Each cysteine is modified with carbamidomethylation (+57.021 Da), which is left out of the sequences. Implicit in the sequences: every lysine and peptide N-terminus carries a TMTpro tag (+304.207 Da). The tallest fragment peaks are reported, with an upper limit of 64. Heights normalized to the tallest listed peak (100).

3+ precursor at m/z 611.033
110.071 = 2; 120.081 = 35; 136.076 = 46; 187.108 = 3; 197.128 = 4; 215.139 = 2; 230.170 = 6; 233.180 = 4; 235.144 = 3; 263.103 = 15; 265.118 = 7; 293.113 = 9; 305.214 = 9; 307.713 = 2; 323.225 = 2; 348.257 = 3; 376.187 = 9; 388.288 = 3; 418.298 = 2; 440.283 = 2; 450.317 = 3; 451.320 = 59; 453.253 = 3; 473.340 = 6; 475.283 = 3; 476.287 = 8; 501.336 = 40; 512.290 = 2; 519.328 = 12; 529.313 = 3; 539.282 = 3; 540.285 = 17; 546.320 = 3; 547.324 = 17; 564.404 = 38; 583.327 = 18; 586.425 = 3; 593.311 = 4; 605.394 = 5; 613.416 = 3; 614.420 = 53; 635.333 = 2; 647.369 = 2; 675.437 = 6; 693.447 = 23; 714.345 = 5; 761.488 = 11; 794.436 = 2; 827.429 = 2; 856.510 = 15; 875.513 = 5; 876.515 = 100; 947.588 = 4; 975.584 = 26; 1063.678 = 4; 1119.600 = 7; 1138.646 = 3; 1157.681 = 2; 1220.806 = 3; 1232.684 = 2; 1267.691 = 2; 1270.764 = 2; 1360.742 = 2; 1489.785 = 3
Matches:
1. PVLFDVYEIK	99%
Theoretical neutral mass: 1830.0788 Da; Explained intensity: 74%; Cleavages seen: 8 of 9; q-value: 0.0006; Precursor neutral mass: 1830.077 Da; Stretches of unproven order: P1-V2
Fragment ions: 876.515 = b5, 451.320 = y1, 614.420 = b3, 136.076 = Imm-Y, 501.336 = b2, 564.404 = y2, 120.081 = Imm-F, 975.584 = b6, 693.447 = y3, 856.510 = y4, 263.103 = int(FD), 761.488 = b4, 293.113 = int(YE), 376.187 = int(LFD), 305.214 = tag ion, 265.118 = int(YE-CO), 675.437 = y3-H2O, 473.340 = a2, 947.588 = a6, 586.425 = a3, 1138.646 = b7, 1267.691 = b8

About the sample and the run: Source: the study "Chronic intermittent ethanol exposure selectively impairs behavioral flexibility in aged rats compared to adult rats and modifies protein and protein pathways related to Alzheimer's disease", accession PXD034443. Sample from Rattus norvegicus. Sample details: material: hippocampus; time: aged (70 weeks old at start); tmt mix: ethanol gavage and water gavage rats; fraction: 11. Proteins were subjected to digestion with trypsin. Data were collected on Q Exactive HF.